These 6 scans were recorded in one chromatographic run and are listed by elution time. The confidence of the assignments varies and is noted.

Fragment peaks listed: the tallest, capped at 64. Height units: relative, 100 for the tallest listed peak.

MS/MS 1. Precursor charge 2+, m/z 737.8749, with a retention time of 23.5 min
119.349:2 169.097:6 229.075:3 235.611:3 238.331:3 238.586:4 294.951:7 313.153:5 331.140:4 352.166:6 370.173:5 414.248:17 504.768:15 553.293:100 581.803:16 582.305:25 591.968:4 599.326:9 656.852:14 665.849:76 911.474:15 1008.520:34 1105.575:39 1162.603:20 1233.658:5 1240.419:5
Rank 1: GSPAGPPPSQGQPAAR
Estimated probability: 0.90
Lower-ranked matches: none found
Explained intensity: 91%; Bonds covered: 7 of 15; Taxon: Homo sapiens; Order not fixed by the main ion series: G1-S2, P3-A4, P8-Q10, G11-Q12, P13-R16
Fragment matches: 169.097 internal PA; 313.153 b4; 352.166 b5-H2O; 370.173 b5; 414.248 y4; 504.768 y10²⁺; 553.293 y11²⁺; 581.803 y12²⁺; 582.305 y6-NH3; 599.326 y6; 656.852 y14-H2O²⁺; 665.849 y14²⁺; 911.474 y9; 1008.520 y10; 1105.575 y11; 1162.603 y12

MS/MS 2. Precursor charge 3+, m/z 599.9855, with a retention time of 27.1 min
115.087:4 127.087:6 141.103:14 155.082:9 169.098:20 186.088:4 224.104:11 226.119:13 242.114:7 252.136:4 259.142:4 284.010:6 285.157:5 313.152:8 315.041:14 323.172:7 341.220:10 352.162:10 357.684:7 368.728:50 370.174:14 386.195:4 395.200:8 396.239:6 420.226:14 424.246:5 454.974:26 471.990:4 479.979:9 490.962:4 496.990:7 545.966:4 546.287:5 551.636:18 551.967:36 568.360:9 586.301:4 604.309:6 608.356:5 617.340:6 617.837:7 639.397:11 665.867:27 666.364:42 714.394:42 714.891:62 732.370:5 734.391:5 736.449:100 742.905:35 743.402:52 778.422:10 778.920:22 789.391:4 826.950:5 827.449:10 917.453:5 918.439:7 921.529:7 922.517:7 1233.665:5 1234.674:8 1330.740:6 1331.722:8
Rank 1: GSPAGPPPSQGQPAARPPK as its M+1 isotope
Estimated probability: 0.75
Lower-ranked matches: GSPAGPPPSQGQ[Deamidated]PAARPPK (confidence 0.05); GSPAGPPPSQ[Deamidated]GQPAARPPK (confidence 0.05)
Taxon: Homo sapiens
Fragment matches (top candidate): 127.087 internal GP-CO; 141.103 internal PA-CO; 155.082 internal GP; 169.098 internal PA; 186.088 internal QG; 224.104 b3-H2O; 226.119 internal QP; 242.114 b3; 252.136 internal GPP; 285.157 a4; 313.152 b4; 323.172 internal PAGP; 341.220 y3; 352.162 b5-H2O; 368.728 y7²⁺; 370.174 b5; 396.239 internal PAAR; 420.226 internal PAGPP; 424.246 y8-NH3²⁺; 551.636 y17³⁺; 551.967 y17³⁺ isotope; 568.360 y5; 617.340 y12²⁺; 617.837 y12²⁺ isotope; 639.397 y6; 665.867 y13²⁺; 666.364 y13²⁺ isotope; 714.394 y14²⁺; 714.891 y14²⁺ isotope; 734.391 y15-NH3²⁺; 736.449 y7; 742.905 y15²⁺; 743.402 y15²⁺ isotope; 778.422 y16²⁺; 778.920 y16²⁺ isotope; 826.950 y17²⁺; 827.449 y17²⁺ isotope; 921.529 y9; 1233.665 y12; 1234.674 y12 isotope

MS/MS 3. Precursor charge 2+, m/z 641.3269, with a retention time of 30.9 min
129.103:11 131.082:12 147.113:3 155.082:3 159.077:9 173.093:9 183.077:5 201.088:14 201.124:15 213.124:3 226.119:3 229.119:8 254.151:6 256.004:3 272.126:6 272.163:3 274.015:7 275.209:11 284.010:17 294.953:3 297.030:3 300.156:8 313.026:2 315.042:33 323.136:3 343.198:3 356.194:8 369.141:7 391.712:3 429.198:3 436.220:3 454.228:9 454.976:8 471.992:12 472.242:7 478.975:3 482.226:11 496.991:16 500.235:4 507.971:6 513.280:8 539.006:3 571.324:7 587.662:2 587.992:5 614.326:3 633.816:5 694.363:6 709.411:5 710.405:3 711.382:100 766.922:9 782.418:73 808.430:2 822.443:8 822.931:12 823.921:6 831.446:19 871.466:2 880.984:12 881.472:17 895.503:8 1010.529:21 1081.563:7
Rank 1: EAADLAPTGPSPR
Estimated probability: 0.99
Lower-ranked matches: none found
Explained intensity: 54%; Bonds covered: 7 of 12; Taxon: Homo sapiens; Order not fixed by the main ion series: E1-A2, G9-R13
Fragment matches: 131.082 internal TG-CO; 155.082 internal GP; 159.077 internal TG; 173.093 a2; 183.077 b2-H2O; 201.088 b2; 201.124 internal DL-CO; 229.119 internal DL; 272.126 b3; 300.156 internal ADL; 356.194 y7²⁺; 369.141 b4-H2O; 391.712 y8²⁺; 472.242 a5; 482.226 b5-H2O; 500.235 b5; 513.280 y5; 614.326 y6; 711.382 y7; 782.418 y8; 895.503 y9; 1010.529 y10; 1081.563 y11

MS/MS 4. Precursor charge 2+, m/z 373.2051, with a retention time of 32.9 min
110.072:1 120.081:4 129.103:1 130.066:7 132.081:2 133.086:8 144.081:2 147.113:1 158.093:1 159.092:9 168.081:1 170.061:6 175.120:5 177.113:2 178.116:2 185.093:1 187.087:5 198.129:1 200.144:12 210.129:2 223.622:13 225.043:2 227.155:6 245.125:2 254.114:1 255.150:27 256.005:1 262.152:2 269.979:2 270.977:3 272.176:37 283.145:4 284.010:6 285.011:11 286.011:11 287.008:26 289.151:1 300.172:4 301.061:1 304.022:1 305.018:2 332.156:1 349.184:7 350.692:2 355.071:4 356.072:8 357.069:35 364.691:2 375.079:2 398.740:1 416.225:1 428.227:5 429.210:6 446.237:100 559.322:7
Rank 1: WLPSSR
Estimated probability: 0.99
Lower-ranked matches: none found
Explained intensity: 48%; Bonds covered: 5 of 5; Taxon: Homo sapiens; Order not fixed by the main ion series: none
Fragment matches: 158.093 y1-NH3; 159.092 W immonium; 175.120 y1; 185.093 internal PS; 223.622 y4²⁺; 245.125 y2-NH3; 262.152 y2; 272.176 a2; 300.172 b2; 332.156 y3-NH3; 349.184 y3; 364.691 p-NH3²⁺; 428.227 y4-H2O; 429.210 y4-NH3; 446.237 y4; 559.322 y5

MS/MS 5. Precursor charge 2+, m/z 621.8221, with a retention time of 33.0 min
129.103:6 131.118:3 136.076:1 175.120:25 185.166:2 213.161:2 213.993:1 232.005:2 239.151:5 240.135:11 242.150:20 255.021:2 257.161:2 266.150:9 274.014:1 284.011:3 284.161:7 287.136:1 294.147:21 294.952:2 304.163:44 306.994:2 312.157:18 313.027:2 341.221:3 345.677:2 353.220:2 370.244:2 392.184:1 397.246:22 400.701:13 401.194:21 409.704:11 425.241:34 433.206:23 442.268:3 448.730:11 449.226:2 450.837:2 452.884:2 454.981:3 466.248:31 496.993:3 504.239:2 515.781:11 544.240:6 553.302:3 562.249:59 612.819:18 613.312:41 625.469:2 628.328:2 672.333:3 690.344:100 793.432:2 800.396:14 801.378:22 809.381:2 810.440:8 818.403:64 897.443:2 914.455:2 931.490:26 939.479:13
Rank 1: [Gln->pyro-Glu]-QTVLQKEEER
Estimated probability: 0.99
Lower-ranked matches: none found
Explained intensity: 89%; Bonds covered: 8 of 9; Taxon: Homo sapiens; Order not fixed by the main ion series: Q1-T2
Fragment matches: 175.120 y1; 185.166 internal VL-CO; 213.161 internal VL; 242.150 internal LQ; 257.161 internal QK; 284.161 a3; 287.136 y2-NH3; 294.147 b3-H2O; 304.163 y2; 312.157 b3; 341.221 internal VLQ; 345.677 y5²⁺; 370.244 internal LQK; 397.246 a4; 400.701 y6-H2O²⁺; 401.194 y6-NH3²⁺; 409.704 y6²⁺; 425.241 b4; 433.206 y3; 442.268 internal TVLQ; 466.248 y7²⁺; 515.781 y8²⁺; 544.240 y4-H2O; 553.302 b5; 562.249 y4; 612.819 p-H2O²⁺; 613.312 p-NH3²⁺; 672.333 y5-H2O; 690.344 y5; 800.396 y6-H2O; 801.378 y6-NH3; 810.440 b7; 818.403 y6; 914.455 y7-NH3; 931.490 y7; 939.479 b8

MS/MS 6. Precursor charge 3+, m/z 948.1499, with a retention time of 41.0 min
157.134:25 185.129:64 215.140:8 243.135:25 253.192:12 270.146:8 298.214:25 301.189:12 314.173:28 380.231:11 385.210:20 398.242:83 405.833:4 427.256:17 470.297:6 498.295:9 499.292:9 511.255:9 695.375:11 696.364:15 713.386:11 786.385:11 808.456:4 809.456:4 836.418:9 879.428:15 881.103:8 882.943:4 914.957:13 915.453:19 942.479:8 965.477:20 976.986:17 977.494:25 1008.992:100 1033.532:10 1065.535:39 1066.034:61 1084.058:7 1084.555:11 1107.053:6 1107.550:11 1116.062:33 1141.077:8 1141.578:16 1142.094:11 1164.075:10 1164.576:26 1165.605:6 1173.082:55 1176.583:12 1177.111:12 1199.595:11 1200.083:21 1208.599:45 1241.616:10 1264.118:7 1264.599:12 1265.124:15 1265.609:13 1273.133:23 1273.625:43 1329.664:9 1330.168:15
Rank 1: LALEANTISTASVRPAQEEQSM[Oxidation]TPPGK
Estimated probability: 0.99
Lower-ranked matches: none found
Explained intensity: 86%; Bonds covered: 14 of 26; Taxon: Homo sapiens; Order not fixed by the main ion series: L1-A2, S12-V13, R14-M22, P25-K27
Fragment matches: 157.134 a2; 185.129 b2; 215.140 internal TI; 243.135 internal LE; 298.214 b3; 301.189 y3; 314.173 internal ALE; 380.231 y4-H2O; 385.210 internal ALEA; 398.242 y4; 427.256 b4; 470.297 a5; 498.295 b5; 499.292 y5; 695.375 b7-H2O; 696.364 b7-NH3; 713.386 b7; 786.385 y14²⁺; 808.456 b8-H2O; 809.456 b8-H2O isotope; 879.428 y16²⁺; 914.957 y17²⁺; 915.453 y17²⁺ isotope; 942.479 p-NH3³⁺; 965.477 y18²⁺; 1008.992 y19²⁺; 1033.532 y20-CH4SO²⁺; 1065.535 y20²⁺; 1066.034 y20²⁺ isotope; 1084.058 y21-CH4SO²⁺; 1084.555 y21-CH4SO²⁺ isotope; 1107.053 y21-H2O²⁺; 1107.550 y21-NH3²⁺; 1116.062 y21²⁺; 1141.077 y22-CH4SO²⁺; 1141.578 y22-CH4SO²⁺ isotope; 1164.075 b22-NH3²⁺; 1164.576 y22-NH3²⁺; 1173.082 y22²⁺; 1199.595 y23-H2O²⁺; 1200.083 y23-NH3²⁺; 1208.599 y23²⁺; 1264.118 y24-H2O²⁺; 1264.599 y24-NH3²⁺; 1273.133 y24²⁺; 1273.625 y24²⁺ isotope; 1329.664 y25²⁺; 1330.168 y25²⁺ isotope

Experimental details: The biological material was derived from Homo sapiens. The digesting enzyme was trypsin. The fragments were produced by HCD.